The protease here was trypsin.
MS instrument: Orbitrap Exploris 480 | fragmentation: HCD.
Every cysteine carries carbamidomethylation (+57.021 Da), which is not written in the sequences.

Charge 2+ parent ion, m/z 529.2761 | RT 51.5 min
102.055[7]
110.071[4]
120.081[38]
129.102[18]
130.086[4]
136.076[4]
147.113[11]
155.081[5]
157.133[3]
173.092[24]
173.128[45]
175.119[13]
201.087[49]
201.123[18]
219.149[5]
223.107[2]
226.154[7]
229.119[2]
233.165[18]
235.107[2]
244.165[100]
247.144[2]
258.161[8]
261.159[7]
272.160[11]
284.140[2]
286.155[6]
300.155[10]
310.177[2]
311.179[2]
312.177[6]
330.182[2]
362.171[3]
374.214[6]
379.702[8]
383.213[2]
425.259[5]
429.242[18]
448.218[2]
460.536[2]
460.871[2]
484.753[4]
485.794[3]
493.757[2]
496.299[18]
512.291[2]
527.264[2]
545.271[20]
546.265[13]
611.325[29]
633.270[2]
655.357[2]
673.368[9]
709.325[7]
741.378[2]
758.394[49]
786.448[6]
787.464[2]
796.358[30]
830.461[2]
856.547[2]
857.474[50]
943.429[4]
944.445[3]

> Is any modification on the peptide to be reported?
The answer is no.

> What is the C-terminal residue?
Arginine, R.

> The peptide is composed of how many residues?
Residue count: 9.

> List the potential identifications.
  AEVFDALHR: 0.99

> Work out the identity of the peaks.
{"imm(E)": 102.055, "imm(H)": 110.071, "imm(F)": 120.081, "a_2": 173.092, "y_1": 175.119, "b_2": 201.087, "int. EV-CO": 201.123, "int. VF-CO": 219.149, "int. EV": 229.119, "int. VF": 247.144, "a_3": 272.160, "b_3": 300.155, "y_2": 312.177, "int. VFD": 362.171, "y_6++": 379.702, "y_3": 425.259, "y_8-H2O++": 484.753, "y_8++": 493.757, "y_4": 496.299, "y_5": 611.325, "y_6": 758.394}
Probable second peptide in the scan: LFSYGDAQR, charge 2, m/z 528.76; its peaks: b_2 261.159, y_3 374.214, y_5 546.265, y_6 709.325, y_7 796.358, y_8 943.429